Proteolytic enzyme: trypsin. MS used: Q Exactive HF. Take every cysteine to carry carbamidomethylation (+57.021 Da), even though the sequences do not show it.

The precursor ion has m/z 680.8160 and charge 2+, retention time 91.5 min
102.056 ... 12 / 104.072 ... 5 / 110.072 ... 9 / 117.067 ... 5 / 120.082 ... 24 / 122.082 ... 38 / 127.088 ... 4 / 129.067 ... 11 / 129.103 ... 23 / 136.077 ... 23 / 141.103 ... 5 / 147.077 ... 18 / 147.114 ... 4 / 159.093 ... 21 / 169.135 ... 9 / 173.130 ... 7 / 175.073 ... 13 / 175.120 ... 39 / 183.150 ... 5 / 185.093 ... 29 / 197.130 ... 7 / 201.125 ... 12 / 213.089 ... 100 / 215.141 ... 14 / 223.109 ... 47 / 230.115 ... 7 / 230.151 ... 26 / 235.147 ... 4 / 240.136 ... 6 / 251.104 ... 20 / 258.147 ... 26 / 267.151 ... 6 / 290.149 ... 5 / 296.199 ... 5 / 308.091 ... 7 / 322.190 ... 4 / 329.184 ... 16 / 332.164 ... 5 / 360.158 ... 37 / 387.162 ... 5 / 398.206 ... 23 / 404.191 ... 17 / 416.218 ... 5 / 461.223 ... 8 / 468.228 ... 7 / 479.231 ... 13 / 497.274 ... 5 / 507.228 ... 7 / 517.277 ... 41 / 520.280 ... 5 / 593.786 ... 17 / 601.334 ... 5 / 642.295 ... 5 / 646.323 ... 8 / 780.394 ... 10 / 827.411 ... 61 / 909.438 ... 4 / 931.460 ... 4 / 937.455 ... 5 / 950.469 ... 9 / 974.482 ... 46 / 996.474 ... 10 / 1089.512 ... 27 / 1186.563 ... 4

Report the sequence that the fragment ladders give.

With m/z 680.8160 and charge 2+, the precursor has a neutral mass of 1359.617 Da.

y ladder as read from the C-terminus, with water plus a proton (19.018) as the base:
y1 175.120: +156.102 = R
y2 290.149: +115.029 = D
y3 404.191: +114.042 = N
y4 517.277: +113.086 = L/I
y6 827.411: +310.134 = possibly F + Y
y7 974.482: +147.071 = F
y8 1089.512: +115.030 = D
y9 1186.563: +97.051 = P
From the last y ion up to MH+: 174.06 = possibly S + S

Partial sequence: [gap 174.06]PDF[gap 310.134]LNDR. Read L as L or I.

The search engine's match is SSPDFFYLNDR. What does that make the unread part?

- SS: calculated 174.064, observed 174.06
- FY: calculated 310.132, observed 310.134
Whole peptide: calculated 1359.610 Da, measured 1359.617.

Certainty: secure
Interpreted peaks: y1 +R (175.12); y2 +D (290.15); y3 +N (404.19); y4 +L (517.28); y6 +FY (827.41); y7 +F (974.48); y8 +D (1089.51); y9 +P (1186.56); y9^2 (593.79); b2 +SS (175.07); y3-NH3 (387.16); y5-NH3^2 (332.16); y7-NH3^2 (479.23); a2 (147.08); internal PDF (360.16); internal PDFF (507.23); imm(F) (120.08); imm(Y) (136.08)